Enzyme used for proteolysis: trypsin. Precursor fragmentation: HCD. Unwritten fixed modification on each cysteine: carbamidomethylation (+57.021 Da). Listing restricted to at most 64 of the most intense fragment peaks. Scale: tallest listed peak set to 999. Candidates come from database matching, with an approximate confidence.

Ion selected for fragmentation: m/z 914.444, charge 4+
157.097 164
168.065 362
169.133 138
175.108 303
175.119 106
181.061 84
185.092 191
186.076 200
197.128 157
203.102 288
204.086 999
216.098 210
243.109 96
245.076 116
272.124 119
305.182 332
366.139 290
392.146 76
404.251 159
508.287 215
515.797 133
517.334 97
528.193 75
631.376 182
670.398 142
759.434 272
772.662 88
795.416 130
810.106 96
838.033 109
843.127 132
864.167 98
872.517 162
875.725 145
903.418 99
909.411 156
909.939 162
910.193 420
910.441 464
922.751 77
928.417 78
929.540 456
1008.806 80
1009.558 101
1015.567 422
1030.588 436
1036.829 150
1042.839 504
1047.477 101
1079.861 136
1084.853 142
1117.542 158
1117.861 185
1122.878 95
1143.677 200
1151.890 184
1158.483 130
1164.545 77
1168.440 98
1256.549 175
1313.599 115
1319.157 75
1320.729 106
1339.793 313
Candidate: TTSQNSQGSQQSAHSSCHPSFAPVITGLQNLVGTK
Match confidence: good
Cleavages seen: 12 of 34 | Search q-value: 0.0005 | Measured neutral mass: 3653.747 Da | Order taken from the database: S3-Q4, N5-A22, P23-V24, G33-K35
Annotated peaks:
  910.441 precursor-NH3++++ isotope
  929.540 y9
  1030.588 y10
  910.193 precursor-NH3++++
  305.182 y3
  1339.793 y13
  175.108 a2
  203.102 b2
  759.434 y7
  216.098 int SQ
  1143.677 y11
  185.092 b2-H2O
  631.376 y6
  1256.549 b24++
  157.097 int VG
  872.517 y8
  909.939 precursor-H2O++++
  404.251 y4
  197.128 int PV
  909.411 b26+++
  875.725 b25+++
  670.398 y13++
  169.133 int PV-CO
  1079.861 y31+++
  515.797 y10++
  1158.483 b22++
  272.124 b3-H2O
  838.033 b24+++
  517.334 y5
  243.109 int QN
  772.662 b22+++
  1008.806 b29+++
  928.417 b27+++